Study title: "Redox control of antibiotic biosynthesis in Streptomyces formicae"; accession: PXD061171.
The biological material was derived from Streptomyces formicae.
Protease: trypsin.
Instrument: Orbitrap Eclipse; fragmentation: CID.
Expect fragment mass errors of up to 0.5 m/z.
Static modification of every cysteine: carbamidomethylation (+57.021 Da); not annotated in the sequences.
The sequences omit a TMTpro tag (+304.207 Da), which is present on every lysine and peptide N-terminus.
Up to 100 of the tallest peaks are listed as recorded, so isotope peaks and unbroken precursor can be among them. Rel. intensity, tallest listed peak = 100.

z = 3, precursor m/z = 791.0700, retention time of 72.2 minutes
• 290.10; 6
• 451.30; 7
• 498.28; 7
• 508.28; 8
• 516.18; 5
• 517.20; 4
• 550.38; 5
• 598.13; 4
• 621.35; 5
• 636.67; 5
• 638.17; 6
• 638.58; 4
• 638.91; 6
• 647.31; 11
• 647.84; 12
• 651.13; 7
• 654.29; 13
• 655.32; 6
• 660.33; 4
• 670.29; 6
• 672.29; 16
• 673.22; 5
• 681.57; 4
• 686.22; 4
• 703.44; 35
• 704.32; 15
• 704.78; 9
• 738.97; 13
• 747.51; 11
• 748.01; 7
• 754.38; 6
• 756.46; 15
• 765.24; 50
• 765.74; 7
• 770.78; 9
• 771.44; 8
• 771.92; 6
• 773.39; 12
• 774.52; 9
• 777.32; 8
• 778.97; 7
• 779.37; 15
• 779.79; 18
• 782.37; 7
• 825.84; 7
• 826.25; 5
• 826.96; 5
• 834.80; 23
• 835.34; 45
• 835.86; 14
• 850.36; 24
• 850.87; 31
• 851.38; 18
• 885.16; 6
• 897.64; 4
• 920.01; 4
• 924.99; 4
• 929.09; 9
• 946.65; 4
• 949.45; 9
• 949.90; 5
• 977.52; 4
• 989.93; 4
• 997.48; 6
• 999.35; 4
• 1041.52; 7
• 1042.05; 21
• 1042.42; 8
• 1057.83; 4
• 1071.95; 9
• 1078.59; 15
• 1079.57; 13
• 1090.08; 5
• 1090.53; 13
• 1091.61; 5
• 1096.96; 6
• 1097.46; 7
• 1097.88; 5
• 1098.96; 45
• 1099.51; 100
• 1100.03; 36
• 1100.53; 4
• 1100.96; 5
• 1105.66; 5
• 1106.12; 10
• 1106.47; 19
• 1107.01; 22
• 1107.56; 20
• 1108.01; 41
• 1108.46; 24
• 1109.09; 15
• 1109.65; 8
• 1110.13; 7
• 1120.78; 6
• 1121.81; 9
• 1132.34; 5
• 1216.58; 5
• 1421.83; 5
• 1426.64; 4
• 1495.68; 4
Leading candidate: AVLDFVEHGPGASDRPEDR, probability 0.99
Molecular formula: C96[13C]7H160N28[15N]2O34; Monoisotopic mass: 2370.1889 Da; Mass error: -0.3 ppm; Cleavages seen: 7 of 18; Source protein: Hydrolase, putative (KY5_6755c, A0A291QJZ1); Position in protein: 274-292; Taxon: Streptomyces formicae; Order not fixed by the main ion series: A1-D4, F5-E7, H8-G9, P10-D14, P16-E17
Ions assigned: 290.10 y2, 516.18 y4, 672.29 y5, 1099.51 y10, 550.38 y10++, 647.31 y12++, 835.34 y15++, 703.44 b4, 1078.59 b7, 850.87 b14++, 1041.52 b17++, 1098.96 b18++, 498.28 y4-H2O, 654.29 y5-H2O, 704.78 b11-H2O++, 1090.53 b18-NH3++ or b18-H2O++, 673.22 y5 isotope, 704.32 b4 isotope, 1079.57 b7 isotope